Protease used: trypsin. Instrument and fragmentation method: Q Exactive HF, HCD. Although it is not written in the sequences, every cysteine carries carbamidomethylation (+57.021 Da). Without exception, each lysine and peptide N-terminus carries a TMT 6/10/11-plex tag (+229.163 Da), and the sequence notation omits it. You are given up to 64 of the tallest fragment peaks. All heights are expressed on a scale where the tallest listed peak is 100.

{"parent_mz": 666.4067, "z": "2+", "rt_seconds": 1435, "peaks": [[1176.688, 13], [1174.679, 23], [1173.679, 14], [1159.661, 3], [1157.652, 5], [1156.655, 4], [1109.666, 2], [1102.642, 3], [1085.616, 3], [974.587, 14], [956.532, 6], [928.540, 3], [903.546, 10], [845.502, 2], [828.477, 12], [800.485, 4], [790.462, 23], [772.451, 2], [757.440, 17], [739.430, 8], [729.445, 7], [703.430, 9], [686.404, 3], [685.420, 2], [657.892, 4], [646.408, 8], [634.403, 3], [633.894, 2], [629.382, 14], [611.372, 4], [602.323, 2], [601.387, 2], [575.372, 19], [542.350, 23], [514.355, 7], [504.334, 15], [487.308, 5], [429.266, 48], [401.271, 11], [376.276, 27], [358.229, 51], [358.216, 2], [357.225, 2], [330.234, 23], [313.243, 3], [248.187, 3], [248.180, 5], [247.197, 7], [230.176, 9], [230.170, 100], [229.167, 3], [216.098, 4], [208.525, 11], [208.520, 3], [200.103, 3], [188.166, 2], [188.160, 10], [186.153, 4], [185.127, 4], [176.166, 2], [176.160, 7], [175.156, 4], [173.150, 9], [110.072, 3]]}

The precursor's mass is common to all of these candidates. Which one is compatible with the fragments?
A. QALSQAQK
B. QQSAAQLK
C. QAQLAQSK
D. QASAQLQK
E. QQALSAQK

Selected: A, QALSQAQK.

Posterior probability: 99%
Assignments: int(AL) = 185.127, int(QA) = 200.103, int(SQ) = 216.098, cleaved tag = 230.170, a(1) = 330.234, b(1) = 358.229, y(1) = 376.276, a(2) = 401.271, b(2) = 429.266, y(2)-NH3 = 487.308, y(2) = 504.334, a(3) = 514.355, b(3) = 542.350, y(3) = 575.372, a(4) = 601.387, b(4)-H2O = 611.372, b(4) = 629.382, precursor-NH3++ = 657.892, y(4)-H2O = 685.420, y(4)-NH3 = 686.404, y(4) = 703.430, a(5) = 729.445, b(5)-H2O = 739.430, b(5) = 757.440, y(5)-H2O = 772.451, y(5) = 790.462, a(6) = 800.485, b(6) = 828.477, y(6) = 903.546, a(7) = 928.540, b(7) = 956.532, y(7) = 974.587